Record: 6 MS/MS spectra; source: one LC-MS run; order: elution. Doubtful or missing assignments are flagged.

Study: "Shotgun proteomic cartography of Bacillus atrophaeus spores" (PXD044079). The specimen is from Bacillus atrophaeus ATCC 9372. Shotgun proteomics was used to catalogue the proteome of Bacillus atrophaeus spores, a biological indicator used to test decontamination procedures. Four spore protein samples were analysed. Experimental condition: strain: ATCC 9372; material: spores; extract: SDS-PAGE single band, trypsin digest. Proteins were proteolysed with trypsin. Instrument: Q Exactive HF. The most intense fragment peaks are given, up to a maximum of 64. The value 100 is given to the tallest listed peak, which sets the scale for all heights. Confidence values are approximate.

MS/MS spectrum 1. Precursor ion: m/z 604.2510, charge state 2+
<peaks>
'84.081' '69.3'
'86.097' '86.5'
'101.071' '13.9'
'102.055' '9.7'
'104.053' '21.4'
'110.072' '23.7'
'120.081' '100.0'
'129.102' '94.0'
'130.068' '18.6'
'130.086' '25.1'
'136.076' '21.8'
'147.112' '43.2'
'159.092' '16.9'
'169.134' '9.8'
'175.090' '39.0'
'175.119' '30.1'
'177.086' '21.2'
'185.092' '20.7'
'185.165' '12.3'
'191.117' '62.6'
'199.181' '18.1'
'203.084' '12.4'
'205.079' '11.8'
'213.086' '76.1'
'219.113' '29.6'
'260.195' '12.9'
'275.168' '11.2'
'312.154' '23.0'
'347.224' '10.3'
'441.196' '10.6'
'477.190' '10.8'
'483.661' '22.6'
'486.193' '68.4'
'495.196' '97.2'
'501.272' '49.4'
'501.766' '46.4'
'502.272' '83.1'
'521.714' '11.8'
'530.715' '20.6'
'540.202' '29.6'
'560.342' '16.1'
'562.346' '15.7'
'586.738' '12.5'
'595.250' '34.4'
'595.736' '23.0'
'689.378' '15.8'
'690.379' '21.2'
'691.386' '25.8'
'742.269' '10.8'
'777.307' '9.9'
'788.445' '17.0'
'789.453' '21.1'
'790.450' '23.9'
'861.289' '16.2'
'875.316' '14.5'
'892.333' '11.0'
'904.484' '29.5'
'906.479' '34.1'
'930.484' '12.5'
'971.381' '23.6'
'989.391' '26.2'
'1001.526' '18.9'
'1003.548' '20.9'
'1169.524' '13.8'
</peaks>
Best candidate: FAPDDNYSIK with a calcium ion in place of two protons (+37.947 Da); the site is not settled (prob. 90%)
What each peak is: {"immonium F": 120.08, "y(8)^2": 495.20, "y(1)-H2O": 129.10, "immonium L/I": 86.10, "PD internal": 213.09, "immonium K-NH3": 84.08, "y(8)-H2O^2": 486.19, "a(2)": 191.12, "y(1)": 147.11, "precursor-H2O^2": 595.25, "b(2)": 219.11, "y(8)": 989.39, "y(1)-NH3": 130.09, "y(8)-H2O": 971.38, "precursor-NH3^2": 595.74, "immonium Y": 136.08, "PD-CO internal": 185.09, "y(9)^2": 530.72, "y(7)-NH3": 875.32, "y(2)": 260.20, "y(9)-H2O^2": 521.71, "y(7)": 892.33, "y(3)": 347.22, "y(6)": 777.31}

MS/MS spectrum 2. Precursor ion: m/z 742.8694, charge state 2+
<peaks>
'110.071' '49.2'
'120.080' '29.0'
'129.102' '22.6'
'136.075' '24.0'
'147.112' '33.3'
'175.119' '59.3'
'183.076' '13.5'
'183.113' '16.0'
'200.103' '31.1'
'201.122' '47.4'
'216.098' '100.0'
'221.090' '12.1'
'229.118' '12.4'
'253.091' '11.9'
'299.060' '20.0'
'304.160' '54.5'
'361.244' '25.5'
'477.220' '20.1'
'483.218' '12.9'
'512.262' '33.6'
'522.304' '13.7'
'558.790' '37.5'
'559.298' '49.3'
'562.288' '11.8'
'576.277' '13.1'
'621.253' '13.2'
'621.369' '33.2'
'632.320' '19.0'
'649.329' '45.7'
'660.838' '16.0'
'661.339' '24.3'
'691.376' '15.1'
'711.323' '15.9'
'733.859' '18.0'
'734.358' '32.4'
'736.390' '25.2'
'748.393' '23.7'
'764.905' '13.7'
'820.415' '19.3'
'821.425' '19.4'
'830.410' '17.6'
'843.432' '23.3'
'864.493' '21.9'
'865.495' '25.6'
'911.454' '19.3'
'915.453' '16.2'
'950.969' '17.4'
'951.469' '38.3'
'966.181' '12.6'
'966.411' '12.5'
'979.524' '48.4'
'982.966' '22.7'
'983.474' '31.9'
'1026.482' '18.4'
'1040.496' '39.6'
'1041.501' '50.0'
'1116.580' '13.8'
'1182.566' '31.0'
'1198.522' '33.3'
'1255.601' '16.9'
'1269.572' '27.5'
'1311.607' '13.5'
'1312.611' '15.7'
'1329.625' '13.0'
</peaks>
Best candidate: YGFHDKDVSIFR with an M+1 precursor (prob. 99%)
Modified residues: none; Bond coverage: 9 of 11; Stretches of unproven order: S9-F11
What each peak is: {"y(1)": 175.12, "immonium H": 110.07, "y(8)": 979.52, "y(9)^2": 558.79, "y(5)": 621.37, "precursor-NH3^2 M+1": 734.36, "immonium F": 120.08, "y(7) M+1": 865.50, "y(6)": 736.39, "y(11)^2 M+1": 661.34, "immonium Y": 136.08, "y(7)": 864.49, "y(10)^2": 632.32, "precursor-NH3^2": 733.86, "y(11)^2": 660.84, "y(9)": 1116.58, "y(4)": 522.30, "b(2)": 221.09}

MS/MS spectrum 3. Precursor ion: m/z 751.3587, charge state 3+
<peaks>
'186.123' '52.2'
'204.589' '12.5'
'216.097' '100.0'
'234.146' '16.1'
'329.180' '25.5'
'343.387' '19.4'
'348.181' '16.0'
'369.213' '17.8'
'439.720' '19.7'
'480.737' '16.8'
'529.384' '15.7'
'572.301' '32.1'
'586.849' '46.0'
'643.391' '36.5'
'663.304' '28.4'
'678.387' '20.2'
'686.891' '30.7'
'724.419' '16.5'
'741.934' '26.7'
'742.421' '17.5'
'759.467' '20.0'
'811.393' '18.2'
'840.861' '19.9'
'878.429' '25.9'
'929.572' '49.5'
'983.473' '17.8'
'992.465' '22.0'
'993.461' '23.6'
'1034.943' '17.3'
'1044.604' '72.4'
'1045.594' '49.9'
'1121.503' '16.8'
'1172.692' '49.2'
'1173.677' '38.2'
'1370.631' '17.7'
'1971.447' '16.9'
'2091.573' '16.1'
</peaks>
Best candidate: GKTATIYM[Oxidation]TFEN[Deamidated]SKEWNSK (prob. 98%)
Modified residues: oxidation on M8 and deamidation on N12; Precursor mass error: +3.4 ppm; Bond coverage: 9 of 18; Stretches of unproven order: G1-K2, T3-I6, Y7-M8, F10-E11, S13-K14, E15-W16, S18-K19
What each peak is: {"b(2)": 186.12, "y(5)": 663.30, "y(7)": 878.43, "y(8)": 993.46, "y(13)^2": 840.86, "y(7)^2": 439.72, "b(9)": 983.47, "y(11)": 1370.63, "y(2)": 234.15, "y(3)": 348.18}

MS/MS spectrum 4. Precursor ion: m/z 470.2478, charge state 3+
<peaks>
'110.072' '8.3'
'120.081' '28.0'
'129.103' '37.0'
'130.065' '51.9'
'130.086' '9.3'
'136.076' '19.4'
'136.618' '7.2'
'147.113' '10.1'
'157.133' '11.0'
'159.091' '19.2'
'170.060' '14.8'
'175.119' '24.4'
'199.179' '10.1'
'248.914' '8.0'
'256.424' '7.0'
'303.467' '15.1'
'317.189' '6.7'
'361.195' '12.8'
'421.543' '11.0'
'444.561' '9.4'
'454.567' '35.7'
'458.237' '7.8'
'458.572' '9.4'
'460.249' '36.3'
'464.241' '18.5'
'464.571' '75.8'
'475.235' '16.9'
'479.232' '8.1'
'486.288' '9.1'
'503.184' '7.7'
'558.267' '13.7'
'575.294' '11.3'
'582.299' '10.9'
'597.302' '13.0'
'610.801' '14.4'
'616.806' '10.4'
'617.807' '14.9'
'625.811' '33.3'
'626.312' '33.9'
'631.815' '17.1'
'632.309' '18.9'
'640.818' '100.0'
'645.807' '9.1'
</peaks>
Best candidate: not identified

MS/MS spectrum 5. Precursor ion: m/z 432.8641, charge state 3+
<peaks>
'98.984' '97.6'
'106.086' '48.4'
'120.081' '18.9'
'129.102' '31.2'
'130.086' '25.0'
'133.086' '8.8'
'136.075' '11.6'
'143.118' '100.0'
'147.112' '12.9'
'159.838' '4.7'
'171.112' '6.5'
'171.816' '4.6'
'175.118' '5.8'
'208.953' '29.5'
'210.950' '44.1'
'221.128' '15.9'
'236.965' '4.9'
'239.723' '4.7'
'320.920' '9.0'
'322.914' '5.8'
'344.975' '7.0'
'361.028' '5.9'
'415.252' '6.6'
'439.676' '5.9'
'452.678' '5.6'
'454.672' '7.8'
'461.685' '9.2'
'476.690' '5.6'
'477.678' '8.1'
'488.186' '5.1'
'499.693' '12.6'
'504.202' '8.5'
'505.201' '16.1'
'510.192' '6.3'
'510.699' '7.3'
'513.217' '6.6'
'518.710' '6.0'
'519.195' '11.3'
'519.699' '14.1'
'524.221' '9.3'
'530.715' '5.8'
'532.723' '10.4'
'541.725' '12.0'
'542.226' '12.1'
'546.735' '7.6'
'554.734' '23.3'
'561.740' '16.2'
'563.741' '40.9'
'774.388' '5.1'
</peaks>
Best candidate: GITFDTGGYSIK plus a calcium ion in place of two protons (+37.947 Da), site not determined (prob. 40%)
What each peak is: {"a(2)": 143.12, "y(10)^2": 563.74, "y(1)-H2O": 129.10, "y(1)-NH3": 130.09, "y(10)-H2O^2": 554.73, "immonium F": 120.08, "y(1)": 147.11, "immonium Y": 136.08, "y(9)-H2O^2": 504.20, "y(9)^2": 513.22, "b(2)": 171.11, "y(8)^2": 439.68}

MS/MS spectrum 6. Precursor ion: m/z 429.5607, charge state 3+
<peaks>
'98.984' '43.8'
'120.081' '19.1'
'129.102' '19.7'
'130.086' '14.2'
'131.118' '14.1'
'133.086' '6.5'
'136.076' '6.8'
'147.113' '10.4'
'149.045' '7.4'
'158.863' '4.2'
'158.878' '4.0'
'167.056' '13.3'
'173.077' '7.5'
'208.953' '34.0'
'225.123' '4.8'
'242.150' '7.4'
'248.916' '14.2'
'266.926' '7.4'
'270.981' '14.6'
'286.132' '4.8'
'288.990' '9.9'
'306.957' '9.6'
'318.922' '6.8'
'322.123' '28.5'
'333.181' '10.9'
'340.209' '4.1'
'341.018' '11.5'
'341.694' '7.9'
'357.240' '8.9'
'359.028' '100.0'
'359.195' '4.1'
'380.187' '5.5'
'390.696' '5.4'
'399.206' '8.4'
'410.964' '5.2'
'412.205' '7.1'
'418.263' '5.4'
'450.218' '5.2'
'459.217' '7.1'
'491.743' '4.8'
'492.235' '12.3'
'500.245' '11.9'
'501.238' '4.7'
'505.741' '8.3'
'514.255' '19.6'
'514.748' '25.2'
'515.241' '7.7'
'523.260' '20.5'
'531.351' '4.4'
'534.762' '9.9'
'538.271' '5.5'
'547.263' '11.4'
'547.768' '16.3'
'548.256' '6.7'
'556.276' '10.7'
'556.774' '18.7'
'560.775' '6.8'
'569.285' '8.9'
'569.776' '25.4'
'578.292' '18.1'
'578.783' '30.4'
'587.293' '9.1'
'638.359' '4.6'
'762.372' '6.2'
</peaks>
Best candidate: LQFTDILGTIK with a calcium ion in place of two protons (+37.947 Da); the site is not settled (prob. 90%)
What each peak is: {"y(10)-NH3^2": 578.78, "y(9)-NH3^2": 514.75, "y(9)^2": 523.26, "y(1)-H2O": 129.10, "y(9)-H2O^2": 514.26, "immonium F": 120.08, "y(10)-H2O^2": 578.29, "y(1)-NH3": 130.09, "y(1)": 147.11, "y(10)^2": 587.29, "y(7)^2": 399.21, "b(2)": 242.15, "y(7)-NH3^2": 390.70, "y(4)": 418.26, "b(2)-NH3": 225.12, "y(5)": 531.35}